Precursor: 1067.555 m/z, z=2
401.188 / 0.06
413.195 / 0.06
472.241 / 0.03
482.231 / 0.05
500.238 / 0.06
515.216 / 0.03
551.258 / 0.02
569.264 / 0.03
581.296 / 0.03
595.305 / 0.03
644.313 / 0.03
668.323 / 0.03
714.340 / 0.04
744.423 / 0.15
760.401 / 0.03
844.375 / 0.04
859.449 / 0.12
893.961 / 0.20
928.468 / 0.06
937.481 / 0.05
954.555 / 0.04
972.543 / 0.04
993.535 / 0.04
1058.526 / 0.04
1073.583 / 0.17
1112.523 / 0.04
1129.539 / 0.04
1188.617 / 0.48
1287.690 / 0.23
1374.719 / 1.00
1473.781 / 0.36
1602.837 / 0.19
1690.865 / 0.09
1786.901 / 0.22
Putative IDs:
#1 FLSPSEVSVDTIDGENVVVK | 0.99
Explained intensity: 82% | Cleavages seen: 11 of 19 | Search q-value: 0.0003 | Precursor neutral mass: 2133.095 Da | Residues the ladder does not order: F1-L2, P4-S5, G14-K20
Assignments:
401.188 / 0.06 "?"
413.195 / 0.06 "?"
472.241 / 0.03 "?"
482.231 / 0.05 "?"
500.238 / 0.06 "int PSEVS"
515.216 / 0.03 "?"
551.258 / 0.02 "?"
569.264 / 0.03 "?"
581.296 / 0.03 "?"
595.305 / 0.03 "?"
644.313 / 0.03 "?"
668.323 / 0.03 "?"
714.340 / 0.04 "?"
744.423 / 0.15 "y7"
760.401 / 0.03 "b7"
844.375 / 0.04 "?"
859.449 / 0.12 "y8"
893.961 / 0.20 "y17++"
928.468 / 0.06 "b9-H2O"
937.481 / 0.05 "y18++"
954.555 / 0.04 "?"
972.543 / 0.04 "y9"
993.535 / 0.04 "?"
1058.526 / 0.04 "precursor-H2O++"
1073.583 / 0.17 "y10"
1112.523 / 0.04 "?"
1129.539 / 0.04 "?"
1188.617 / 0.48 "y11"
1287.690 / 0.23 "y12"
1374.719 / 1.00 "y13"
1473.781 / 0.36 "y14"
1602.837 / 0.19 "y15"
1690.865 / 0.09 "?"
1786.901 / 0.22 "y17"

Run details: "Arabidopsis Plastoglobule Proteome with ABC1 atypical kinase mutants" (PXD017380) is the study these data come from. Taxonomy: Arabidopsis thaliana. The study asks how loss of ABC1 atypical kinases changes the protein composition of chloroplast plastoglobules and thylakoids in Arabidopsis. Wild type and null mutants abc1k1, abc1k3 and abc1k6 were grown on soil, and plastoglobule and thylakoid proteins were separated on two gels (biological replicates). Each lane was cut into gel slices and analysed by label-free LC-MS/MS. Cleaved with trypsin. Instrument of acquisition: Q Exactive.